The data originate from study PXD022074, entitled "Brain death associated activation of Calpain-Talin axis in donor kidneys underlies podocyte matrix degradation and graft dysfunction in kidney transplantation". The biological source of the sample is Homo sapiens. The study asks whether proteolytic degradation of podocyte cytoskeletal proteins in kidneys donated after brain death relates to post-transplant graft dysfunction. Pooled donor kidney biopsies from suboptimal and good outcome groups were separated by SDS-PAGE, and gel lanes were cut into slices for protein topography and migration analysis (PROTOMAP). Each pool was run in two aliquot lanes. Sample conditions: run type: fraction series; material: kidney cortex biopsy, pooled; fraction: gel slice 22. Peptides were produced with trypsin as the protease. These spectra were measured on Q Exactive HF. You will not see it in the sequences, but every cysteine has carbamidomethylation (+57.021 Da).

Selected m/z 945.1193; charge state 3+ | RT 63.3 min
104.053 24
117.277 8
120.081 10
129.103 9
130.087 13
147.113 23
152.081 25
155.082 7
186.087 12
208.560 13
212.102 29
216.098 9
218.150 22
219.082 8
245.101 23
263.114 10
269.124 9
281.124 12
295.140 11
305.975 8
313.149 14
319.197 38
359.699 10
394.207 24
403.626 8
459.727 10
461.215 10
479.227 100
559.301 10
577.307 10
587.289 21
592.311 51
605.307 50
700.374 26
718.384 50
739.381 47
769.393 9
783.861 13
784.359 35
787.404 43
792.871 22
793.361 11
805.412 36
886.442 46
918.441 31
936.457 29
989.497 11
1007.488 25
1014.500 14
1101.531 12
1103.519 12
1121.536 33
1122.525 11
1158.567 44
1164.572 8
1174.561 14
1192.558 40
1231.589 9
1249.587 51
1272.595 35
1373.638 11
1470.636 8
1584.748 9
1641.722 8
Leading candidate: [+42.0106]-HTGPGILSMANAGPNTNGSQFFICTAK
Chance of being right: 80%
Measured neutral mass: 2832.336 Da
Ion assignments: 104.053 Imm-M, 120.081 Imm-F, 129.103 y1-H2O+, 130.087 y1-NH3+, 147.113 y1+, 152.081 a1+, 155.082 int. GP, 186.087 int. AN, 212.102 int. PN, 216.098 int. NT, 218.150 y2+, 263.114 b2-H2O+, 269.124 int. GPN, 281.124 b2+, 295.140 int. FF, 313.149 int. PNT, 319.197 y3+, 359.699 b7++, 394.207 b8-H2O++, 459.727 b9-H2O++, 461.215 y4-H2O+, 479.227 y4+, 577.307 a6+, 587.289 b6-H2O+, 592.311 y5+, 605.307 b6+, 700.374 b7-H2O+, 718.384 b7+, 739.381 y6+, 783.861 y14-H2O++, 784.359 y14-NH3++, 787.404 b8-H2O+, 792.871 y14++, 805.412 b8+, 886.442 y7+, 918.441 b9-H2O+, 936.457 b9+, 989.497 b10-H2O+, 1007.488 b10+, 1014.500 y8+, 1101.531 y9+, 1103.519 b11-H2O+, 1121.536 b11+, 1158.567 y10+, 1164.572 a12+, 1174.561 b12-H2O+, 1192.558 b12+, 1231.589 b13-H2O+, 1249.587 b13+, 1272.595 y11+, 1373.638 y12+, 1584.748 y14+